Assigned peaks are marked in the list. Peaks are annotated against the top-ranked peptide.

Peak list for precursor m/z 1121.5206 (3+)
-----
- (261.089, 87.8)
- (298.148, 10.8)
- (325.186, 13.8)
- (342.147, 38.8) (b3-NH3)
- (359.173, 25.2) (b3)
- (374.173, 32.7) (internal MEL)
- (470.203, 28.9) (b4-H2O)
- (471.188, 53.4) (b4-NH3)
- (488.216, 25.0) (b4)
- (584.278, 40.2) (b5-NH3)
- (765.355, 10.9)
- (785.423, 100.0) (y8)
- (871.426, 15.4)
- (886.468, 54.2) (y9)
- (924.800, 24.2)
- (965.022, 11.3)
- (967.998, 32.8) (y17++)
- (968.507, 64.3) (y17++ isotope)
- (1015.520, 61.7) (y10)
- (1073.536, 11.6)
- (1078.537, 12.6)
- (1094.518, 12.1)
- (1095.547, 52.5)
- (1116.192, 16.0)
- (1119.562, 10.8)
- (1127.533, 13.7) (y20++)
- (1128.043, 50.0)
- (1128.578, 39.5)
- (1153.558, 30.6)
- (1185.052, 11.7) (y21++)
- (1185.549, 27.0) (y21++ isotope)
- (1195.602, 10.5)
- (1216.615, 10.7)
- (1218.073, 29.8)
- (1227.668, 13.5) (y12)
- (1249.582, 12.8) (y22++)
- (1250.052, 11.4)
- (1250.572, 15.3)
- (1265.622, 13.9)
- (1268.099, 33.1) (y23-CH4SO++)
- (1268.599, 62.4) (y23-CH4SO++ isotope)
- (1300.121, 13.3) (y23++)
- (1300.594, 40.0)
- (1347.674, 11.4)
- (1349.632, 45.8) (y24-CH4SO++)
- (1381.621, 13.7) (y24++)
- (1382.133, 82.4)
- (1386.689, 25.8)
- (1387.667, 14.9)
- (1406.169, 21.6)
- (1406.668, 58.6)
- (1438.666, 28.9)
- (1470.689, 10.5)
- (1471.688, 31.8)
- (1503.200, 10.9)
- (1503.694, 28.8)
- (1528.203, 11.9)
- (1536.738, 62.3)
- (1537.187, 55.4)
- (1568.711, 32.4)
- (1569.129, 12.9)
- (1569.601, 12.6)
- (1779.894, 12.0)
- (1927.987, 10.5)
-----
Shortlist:
1) QVMELYTEDGM(ox)DRPFFC(cam)VIETPGSGNVVR (probable, 90%)
Mods: oxidation on M11 and carbamidomethylation on C17 | Chemical formula: C145H224N38O48S3 | Protein match: Uncharacterized protein (PTTT1_LOCUS37588, A0A8J9X4X0) | Order taken from the database: Q1-M3, G10-D12, R13-C17, V18-I19, P22-R29

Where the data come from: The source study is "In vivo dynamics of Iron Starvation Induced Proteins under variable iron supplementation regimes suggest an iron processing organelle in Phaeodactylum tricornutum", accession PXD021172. The sample material stems from Phaeodactylum tricornutum. Experimental condition: material: cells. Digestion protease: trypsin. Instrument for these spectra: Q Exactive Plus.